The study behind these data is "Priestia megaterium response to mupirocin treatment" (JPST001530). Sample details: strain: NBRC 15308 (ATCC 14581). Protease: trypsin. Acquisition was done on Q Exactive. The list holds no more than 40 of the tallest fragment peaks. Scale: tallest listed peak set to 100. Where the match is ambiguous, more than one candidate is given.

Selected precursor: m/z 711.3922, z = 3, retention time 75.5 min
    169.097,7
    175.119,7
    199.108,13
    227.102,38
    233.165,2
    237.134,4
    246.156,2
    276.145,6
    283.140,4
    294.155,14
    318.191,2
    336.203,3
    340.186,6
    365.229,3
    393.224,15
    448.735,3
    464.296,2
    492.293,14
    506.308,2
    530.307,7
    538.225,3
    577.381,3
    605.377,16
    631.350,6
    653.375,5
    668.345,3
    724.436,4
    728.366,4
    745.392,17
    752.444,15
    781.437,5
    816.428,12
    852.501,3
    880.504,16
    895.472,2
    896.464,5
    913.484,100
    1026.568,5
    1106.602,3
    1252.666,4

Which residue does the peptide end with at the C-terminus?
Arginine, i.e. R.

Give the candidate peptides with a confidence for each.
GVHVVLFQPEIPANTGNIAR - 0.99

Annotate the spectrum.
175.12 y1 | 246.16 y2 | 530.31 y5 | 631.35 y6 | 745.39 y7 | 816.43 y8 | 913.48 y9 | 1026.57 y10 | 1252.67 y12 | 294.16 b3 | 393.22 b4 | 492.29 b5 | 605.38 b6 | 752.44 b7 | 880.50 b8 | 1106.60 b10 | 728.37 y7-NH3 | 895.47 y9-H2O | 896.46 y9-NH3 | 448.74 y9-NH3^2 | 276.15 b3-H2O | 365.23 a4 | 464.30 a5 | 577.38 a6 | 169.10 internal-PA | 199.11 internal-PE-CO | 227.10 internal-PE | 237.13 internal-VH | 283.14 internal-PAN | 336.20 internal-VHV | 340.19 internal-PEI

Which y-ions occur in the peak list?
y1, y2, y5, y6, y7, y8, y9, y10 and y12.